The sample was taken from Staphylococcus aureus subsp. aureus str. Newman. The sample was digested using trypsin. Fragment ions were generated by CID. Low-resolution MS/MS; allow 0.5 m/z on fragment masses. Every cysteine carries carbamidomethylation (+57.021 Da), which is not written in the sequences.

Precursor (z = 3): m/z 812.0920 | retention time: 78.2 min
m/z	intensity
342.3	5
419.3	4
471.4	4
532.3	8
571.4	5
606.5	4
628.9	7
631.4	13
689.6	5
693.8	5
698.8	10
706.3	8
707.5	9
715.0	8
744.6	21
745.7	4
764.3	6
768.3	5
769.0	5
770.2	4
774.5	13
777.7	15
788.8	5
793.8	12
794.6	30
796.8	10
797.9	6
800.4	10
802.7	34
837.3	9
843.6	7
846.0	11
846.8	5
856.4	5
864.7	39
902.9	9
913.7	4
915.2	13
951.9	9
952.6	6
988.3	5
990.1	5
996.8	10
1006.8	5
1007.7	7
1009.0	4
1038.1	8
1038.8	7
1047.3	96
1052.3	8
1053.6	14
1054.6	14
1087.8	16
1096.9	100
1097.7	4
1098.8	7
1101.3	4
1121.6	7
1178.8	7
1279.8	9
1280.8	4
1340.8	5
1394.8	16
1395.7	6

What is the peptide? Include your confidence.
NKVTYTPHVDTGDYVIVINASK
P(correct): 99%

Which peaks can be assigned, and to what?
419.3 -> y4, 532.3 -> y5 +I, 631.4 -> y6 +V, 744.6 -> y7 +I, 843.6 -> y8 +V, 1006.8 -> y9 +Y, 1121.6 -> y10 +D, 1178.8 -> y11 +G, 1279.8 -> y12 +T, 1394.8 -> y13 +D, 864.7 -> y16++ +PHV, 915.2 -> y17++ +T, 996.8 -> y18++ +Y, 1047.3 -> y19++ +T, 698.8 -> y19+++, 1096.9 -> y20++ +V, 774.5 -> y21+++ +K, 342.3 -> b3 +NKV, 606.5 -> b5 +TY, 707.5 -> b6 +T, 628.9 -> b11++, 715.0 -> b13++ +GD, 796.8 -> b14++ +Y, 846.0 -> b15++ +V, 902.9 -> b16++ +I, 951.9 -> b17++ +V, 1101.3 -> b20++ +INA, 1038.1 -> y19-H2O++, 1087.8 -> y20-H2O++, 745.7 -> y7 isotope, 1280.8 -> y12 isotope, 1395.7 -> y13 isotope

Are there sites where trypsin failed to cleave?
The sequence shows 1: after K2.

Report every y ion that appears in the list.
y4, y5, y6, y7, y8, y9, y10, y11, y12, y13, y16, y17, y18, y19, y20 and y21.